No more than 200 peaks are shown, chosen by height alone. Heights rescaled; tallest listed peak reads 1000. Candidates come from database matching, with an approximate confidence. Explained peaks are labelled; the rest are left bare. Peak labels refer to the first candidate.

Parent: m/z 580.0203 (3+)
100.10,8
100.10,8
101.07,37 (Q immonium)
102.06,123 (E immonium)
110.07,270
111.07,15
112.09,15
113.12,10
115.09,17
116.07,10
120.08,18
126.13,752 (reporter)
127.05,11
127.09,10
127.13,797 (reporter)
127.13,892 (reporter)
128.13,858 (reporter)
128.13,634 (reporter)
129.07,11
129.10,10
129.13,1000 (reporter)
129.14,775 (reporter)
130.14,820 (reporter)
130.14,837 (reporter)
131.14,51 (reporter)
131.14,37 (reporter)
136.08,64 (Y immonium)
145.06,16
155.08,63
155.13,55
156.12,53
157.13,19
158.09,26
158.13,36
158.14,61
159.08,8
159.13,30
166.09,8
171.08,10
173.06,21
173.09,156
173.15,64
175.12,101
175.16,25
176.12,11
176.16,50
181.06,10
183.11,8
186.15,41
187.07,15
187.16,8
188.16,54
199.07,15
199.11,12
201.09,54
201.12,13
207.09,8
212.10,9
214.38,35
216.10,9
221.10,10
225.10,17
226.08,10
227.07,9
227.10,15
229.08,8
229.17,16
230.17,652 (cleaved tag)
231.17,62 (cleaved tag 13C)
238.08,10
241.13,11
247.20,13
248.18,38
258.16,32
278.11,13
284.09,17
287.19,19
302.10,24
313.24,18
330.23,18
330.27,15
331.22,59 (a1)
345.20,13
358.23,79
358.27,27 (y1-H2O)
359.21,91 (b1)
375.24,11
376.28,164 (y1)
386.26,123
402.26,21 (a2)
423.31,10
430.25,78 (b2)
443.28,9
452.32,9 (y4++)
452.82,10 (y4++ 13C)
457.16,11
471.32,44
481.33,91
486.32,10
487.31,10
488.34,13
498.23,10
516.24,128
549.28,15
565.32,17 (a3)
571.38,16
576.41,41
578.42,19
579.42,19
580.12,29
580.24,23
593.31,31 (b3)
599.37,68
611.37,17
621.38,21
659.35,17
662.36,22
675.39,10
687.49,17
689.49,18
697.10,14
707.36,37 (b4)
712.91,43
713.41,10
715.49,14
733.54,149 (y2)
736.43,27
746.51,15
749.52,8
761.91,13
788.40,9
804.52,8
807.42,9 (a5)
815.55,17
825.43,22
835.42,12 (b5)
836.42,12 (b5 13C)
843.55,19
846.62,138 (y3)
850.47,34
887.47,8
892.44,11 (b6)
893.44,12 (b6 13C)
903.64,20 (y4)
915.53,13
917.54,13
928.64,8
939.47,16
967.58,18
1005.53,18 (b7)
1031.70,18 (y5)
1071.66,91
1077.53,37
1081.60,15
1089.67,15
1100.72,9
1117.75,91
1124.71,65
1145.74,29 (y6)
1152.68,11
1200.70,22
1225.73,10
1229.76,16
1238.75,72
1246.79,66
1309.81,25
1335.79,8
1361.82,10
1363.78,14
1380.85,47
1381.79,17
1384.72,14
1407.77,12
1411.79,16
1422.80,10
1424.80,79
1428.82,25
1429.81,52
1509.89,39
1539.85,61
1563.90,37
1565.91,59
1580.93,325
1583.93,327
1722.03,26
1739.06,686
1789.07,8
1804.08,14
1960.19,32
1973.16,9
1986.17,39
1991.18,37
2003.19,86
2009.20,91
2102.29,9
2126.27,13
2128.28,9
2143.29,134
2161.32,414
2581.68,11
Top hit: [TMT6plex]-EAYNQGLK[TMT6plex]K[TMT6plex]
ID confidence: 90%
Modified residues: a TMT 6/10/11-plex tag on the N-terminus, a TMT 6/10/11-plex tag on K8 and a TMT 6/10/11-plex tag on K9
Molecular formula: C70[13C]12H135N16[15N]3O21
Precursor error: -0.2 ppm
Matched intensity: 59%
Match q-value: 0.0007
Taxon: Homo sapiens

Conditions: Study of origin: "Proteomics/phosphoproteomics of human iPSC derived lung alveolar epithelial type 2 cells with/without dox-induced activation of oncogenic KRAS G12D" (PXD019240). The origin of the sample is Homo sapiens. Experimental condition: strain: iPSC line with NKX2-1 GFP and SFTPC tdTomato reporters; material: iPSC-derived alveolar epithelial type 2 cells; genotype: doxycycline-inducible KRAS G12D in AAVS1; extract: whole proteome; tmt mix: doxycycline vs vehicle. The enzyme used for digestion was trypsin. The instrument used was Q Exactive HF-X. Charge deconvolution was applied to those fragments whose charge was readable.